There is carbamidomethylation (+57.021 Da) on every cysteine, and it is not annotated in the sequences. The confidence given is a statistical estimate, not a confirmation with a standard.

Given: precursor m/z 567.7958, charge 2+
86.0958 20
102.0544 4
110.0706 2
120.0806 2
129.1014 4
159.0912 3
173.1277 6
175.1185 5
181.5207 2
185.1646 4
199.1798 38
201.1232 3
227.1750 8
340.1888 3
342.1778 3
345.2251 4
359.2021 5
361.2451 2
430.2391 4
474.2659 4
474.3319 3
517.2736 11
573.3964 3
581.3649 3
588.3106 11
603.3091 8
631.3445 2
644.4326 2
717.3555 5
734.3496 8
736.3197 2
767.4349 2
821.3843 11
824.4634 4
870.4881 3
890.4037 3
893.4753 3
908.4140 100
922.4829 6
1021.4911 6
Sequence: LLSSMEELGR (confidence 50%) or LISSMEELGR (confidence 50%)
The sequence fits with Ile and with Leu.
Precursor neutral mass: 1133.577 Da
Fragment matches, assuming the first: 175.1185: y1 | 345.2251: y3 | 474.2659: y4 | 603.3091: y5 | 734.3496: y6 | 821.3843: y7 | 908.4140: y8 | 1021.4911: y9 | 227.1750: b2 | 890.4037: y8-H2O | 199.1798: a2 | 173.1277: int. LS-CO | 201.1232: int. LS | 86.0958: immonium L/I | 102.0544: immonium E
Likely co-fragmented peptide: KPLELWGCEASAPSR [z=3] - 359.2021: y3 | 430.2391: y4 | 517.2736: y5 | 581.3649: b5 | 588.3106: y6 | 717.3555: y7 | 824.4634: b7

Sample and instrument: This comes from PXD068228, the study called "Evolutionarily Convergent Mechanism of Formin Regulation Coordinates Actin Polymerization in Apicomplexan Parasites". In terms of species, the sample is from Toxoplasma gondii ME49. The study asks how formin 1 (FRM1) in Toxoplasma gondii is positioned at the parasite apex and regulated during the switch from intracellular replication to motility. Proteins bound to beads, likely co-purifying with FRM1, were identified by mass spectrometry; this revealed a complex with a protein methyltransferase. Conditions of this sample: strain: ME49; extract: in-gel tryptic digest. The proteins were cleaved with trypsin. MS instrument: Orbitrap Eclipse.